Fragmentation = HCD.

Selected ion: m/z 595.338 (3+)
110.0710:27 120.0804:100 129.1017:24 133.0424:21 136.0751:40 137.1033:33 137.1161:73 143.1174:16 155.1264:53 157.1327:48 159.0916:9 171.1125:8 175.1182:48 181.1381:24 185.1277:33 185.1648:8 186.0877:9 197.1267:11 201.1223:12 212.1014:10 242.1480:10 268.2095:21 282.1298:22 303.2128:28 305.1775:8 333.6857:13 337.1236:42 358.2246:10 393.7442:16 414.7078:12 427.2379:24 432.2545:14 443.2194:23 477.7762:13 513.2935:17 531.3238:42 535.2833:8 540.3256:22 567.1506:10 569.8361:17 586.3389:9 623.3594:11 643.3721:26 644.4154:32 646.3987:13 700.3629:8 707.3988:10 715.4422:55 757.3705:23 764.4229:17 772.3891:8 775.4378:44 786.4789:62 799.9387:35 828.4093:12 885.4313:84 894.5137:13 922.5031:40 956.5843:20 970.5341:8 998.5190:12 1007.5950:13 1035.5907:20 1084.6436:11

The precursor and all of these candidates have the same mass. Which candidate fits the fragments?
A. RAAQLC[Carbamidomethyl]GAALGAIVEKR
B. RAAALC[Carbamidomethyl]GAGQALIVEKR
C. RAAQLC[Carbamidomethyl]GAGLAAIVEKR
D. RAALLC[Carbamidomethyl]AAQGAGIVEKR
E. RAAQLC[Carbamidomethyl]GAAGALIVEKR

Answer: C, RAAQLC[Carbamidomethyl]GAGLAAIVEKR.

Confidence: high
Fragment assignments:
ion	m/z
immonium C(cam)	133.0424
y1	175.1182
int. GAG	186.0877
int. AGL	242.1480
y2	303.2128
y6++	358.2246
y7++	393.7442
b8++	414.7078
b4	427.2379
y3	432.2545
b9++	443.2194
y4	531.3238
b11++	535.2833
b5	540.3256
y6	715.4422
b7	757.3705
y7	786.4789
b8	828.4093
b9	885.4313
y9	956.5843
b10	998.5190
y11	1084.6436